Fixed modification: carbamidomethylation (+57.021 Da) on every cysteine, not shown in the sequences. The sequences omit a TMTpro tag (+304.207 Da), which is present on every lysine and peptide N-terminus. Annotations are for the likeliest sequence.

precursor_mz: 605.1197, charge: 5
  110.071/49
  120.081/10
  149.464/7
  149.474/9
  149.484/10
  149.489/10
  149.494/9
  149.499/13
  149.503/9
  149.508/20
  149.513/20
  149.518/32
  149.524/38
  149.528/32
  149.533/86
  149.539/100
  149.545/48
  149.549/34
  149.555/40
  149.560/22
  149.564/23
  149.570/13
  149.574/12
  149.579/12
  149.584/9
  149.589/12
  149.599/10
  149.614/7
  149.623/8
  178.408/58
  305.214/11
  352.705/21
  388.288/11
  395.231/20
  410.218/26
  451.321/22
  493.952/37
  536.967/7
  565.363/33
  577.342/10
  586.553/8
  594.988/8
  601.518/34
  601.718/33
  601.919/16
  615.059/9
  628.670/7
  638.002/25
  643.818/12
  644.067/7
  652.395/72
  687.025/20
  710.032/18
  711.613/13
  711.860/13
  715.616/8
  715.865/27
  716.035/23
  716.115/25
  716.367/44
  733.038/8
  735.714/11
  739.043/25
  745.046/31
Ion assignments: {"y1 +K": 451.321, "y2 +N": 565.363, "y3 +S": 652.395, "y4++ +H": 395.231, "b3++ +RQD": 352.705, "b4++ +D": 410.218, "b7+++ +IKD": 493.952, "b8+++ +E": 536.967, "b10+++ +SS": 594.988, "b11+++ +E": 638.002, "b12+++ +F": 687.025, "b13+++ +S": 716.035, "b14+++ +S": 745.046, "parent-H2O^5": 601.518, "parent-NH3^5": 601.718, "Imm-H": 110.071, "Imm-F": 120.081, "whole tag": 305.214, "parent-NH3^5 13C": 601.919, "b13+++ 13C": 716.367}
Peptide: RQDDIKDESSEFSSHSNK
ID confidence: almost certain, 99%
Other contenders: none found
PTMs: only the fixed ones
Molecular formula: C109[13C]21H208N30[15N]6O45
Calculated mass: 3020.5621 Da
Mass error: +0.0 ppm
Share of listed intensity explained: 37%
Cleavages seen: 12 of 17
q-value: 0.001
From protein: PAX3- and PAX7-binding protein 1 (PAXBP1, Q9Y5B6)
Location: 487-504
Taxon: Homo sapiens
Residues whose order the peaks leave open: R1-D3, I5-D7

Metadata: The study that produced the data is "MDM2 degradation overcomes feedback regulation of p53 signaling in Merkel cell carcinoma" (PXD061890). The origin of the sample is Homo sapiens. Digestion was done with trypsin. The instrument in this experiment was Orbitrap Fusion Lumos; ions were fragmented by HCD.